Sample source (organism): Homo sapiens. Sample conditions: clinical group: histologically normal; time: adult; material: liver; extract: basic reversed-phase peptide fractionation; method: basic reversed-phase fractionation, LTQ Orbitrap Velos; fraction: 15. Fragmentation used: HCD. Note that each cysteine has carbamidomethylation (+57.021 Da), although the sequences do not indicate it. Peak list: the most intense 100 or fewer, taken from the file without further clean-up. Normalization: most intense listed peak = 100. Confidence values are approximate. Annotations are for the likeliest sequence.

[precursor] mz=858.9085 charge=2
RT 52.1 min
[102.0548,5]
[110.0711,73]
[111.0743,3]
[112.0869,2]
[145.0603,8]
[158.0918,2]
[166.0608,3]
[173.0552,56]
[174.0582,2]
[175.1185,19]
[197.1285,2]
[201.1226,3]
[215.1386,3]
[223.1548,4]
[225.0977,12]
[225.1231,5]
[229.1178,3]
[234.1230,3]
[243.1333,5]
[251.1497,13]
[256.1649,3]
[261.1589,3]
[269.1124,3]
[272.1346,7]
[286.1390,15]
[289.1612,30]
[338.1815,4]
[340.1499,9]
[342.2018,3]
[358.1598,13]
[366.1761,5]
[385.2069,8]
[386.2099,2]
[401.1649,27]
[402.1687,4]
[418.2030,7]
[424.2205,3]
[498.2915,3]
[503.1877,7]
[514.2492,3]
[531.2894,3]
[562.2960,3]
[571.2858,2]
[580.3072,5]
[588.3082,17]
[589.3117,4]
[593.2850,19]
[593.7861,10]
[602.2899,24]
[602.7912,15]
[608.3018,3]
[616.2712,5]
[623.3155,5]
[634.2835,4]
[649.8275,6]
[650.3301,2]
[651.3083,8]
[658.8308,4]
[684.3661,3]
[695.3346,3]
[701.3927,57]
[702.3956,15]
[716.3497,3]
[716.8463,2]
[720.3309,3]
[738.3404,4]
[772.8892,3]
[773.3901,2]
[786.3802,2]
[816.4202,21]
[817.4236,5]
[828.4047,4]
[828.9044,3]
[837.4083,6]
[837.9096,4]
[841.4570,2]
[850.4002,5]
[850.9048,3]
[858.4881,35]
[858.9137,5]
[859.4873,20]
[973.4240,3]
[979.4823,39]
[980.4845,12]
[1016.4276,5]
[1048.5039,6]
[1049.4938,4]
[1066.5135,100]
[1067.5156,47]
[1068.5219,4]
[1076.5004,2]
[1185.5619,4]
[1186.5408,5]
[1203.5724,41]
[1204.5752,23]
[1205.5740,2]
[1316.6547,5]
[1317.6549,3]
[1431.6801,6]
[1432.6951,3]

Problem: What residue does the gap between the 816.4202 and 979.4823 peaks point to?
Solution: With a residue mass of 163.0633, tyrosine (Y) matches the gap of 163.0621.

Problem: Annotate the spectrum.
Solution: 1066.5135 y9; 110.0711 imm H; 701.3927 y6; 173.0552 b1; 1067.5156 y9 13C; 1203.5724 y10; 979.4823 y8; 289.1612 y2; 401.1649 b3; 602.2899 y10^2; 1204.5752 y10 13C; 816.4202 y7; 593.2850 y10-H2O^2; 175.1185 y1; 588.3082 y5; 702.3956 y6 13C; 602.7912 y10^2 13C; 286.1390 b2; 251.1497 int. LH; 980.4845 y8 13C; 225.0977 int. HS; 593.7861 y10-H2O^2 13C; 145.0603 a1; 651.3083 b5; 418.2030 y3; 503.1877 int. HSYD; 272.1346 y2-NH3; 1048.5039 y9-H2O; 649.8275 y11-H2O^2; 1431.6801 y12; 858.9137 prec^2; 243.1333 int. IE; 366.1761 int. DLH; 102.0548 imm E; 1316.6547 y11; 817.4236 y7 13C; 850.4002 prec-NH3^2; 623.3155 a5; 1016.4276 b8; 225.1231 int. IE-H2O; 1186.5408 b10; 1185.5619 y10-H2O; 223.1548 int. LH-CO; 738.3404 b6; 338.1815 int. LHS; 402.1687 b3 13C; 1049.4938 y9-NH3; 658.8308 y11^2; 589.3117 y5 13C; 1068.5219 y9 13C2; 201.1226 int. LD-CO; 342.2018 int. LDL; 215.1386 int. IE-CO; 720.3309 b6-H2O; 531.2894 y4; 111.0743 imm H 13C; 1317.6549 y11 13C; 684.3661 y6-NH3; 229.1178 int. LD; 772.8892 y13^2; 514.2492 b4; 716.3497 y12^2; 850.9048 prec-NH3^2 13C; 1432.6951 y12 13C; 716.8463 y12^2 13C; 650.3301 y11-H2O^2 13C; 158.0918 y1-NH3; 773.3901 y13^2 13C; 1205.5740 y10 13C2; 174.0582 b1 13C; 571.2858 y5-NH3; 112.0869 imm R-NH3

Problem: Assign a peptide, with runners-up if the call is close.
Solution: {"[Carbamyl]-ELDLHSYDLGIENR": "99%"}

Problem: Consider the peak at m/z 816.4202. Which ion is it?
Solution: The annotation at m/z 816.4202 is y7, which stands for the last 7 residues (DLGIENR), charge 1+.

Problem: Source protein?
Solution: Isocitrate dehydrogenase [NADP] cytoplasmic (IDH1, O75874), residues 36 to 49.

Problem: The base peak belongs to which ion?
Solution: The m/z 1066.5135 peak is y9, meaning the last 9 residues (SYDLGIENR), charge 1+.

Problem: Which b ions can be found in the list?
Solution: b1, b2, b3, b4, b5, b6, b8 and b10.